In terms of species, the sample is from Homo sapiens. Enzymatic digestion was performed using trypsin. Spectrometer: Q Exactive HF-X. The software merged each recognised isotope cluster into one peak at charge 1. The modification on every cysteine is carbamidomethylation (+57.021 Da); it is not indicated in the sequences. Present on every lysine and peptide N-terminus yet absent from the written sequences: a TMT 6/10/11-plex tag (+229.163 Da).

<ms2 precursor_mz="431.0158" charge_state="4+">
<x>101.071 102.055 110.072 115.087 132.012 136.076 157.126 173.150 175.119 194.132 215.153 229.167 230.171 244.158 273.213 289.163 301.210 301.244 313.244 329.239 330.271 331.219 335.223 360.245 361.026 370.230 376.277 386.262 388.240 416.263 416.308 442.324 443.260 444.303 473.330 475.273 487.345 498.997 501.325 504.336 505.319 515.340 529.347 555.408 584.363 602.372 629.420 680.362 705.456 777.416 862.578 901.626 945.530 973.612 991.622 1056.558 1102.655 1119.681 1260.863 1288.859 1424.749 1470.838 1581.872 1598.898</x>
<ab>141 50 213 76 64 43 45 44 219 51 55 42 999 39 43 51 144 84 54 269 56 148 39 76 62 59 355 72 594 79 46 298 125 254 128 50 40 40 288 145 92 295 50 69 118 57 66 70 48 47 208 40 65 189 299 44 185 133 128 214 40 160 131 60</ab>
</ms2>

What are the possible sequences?
ASLTQEKEK [0.99]

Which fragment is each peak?
230.171	tag ion
388.240	b2
376.277	y1
991.622	y4
501.325	b3
862.578	y3
973.612	y4-18
1102.655	y5-17
301.210	b1
101.071	immonium Q
1119.681	y5
473.330	a3
584.363	b4-18
505.319	y2
360.245	a2
370.230	b2-18
602.372	b4
102.055	immonium E
273.213	a1
244.158	y2-18(2+)

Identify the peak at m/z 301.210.
m/z 301.210 represents b1, namely the first residue (A), charge 1+.

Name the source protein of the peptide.
NADP-dependent malic enzyme (ME1, P48163), residues 345 to 353.

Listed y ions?
y1, y2, y3, y4 and y5.

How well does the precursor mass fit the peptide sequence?
The theoretical value, m/z 431.0158, yields a relative error of +0.1 ppm.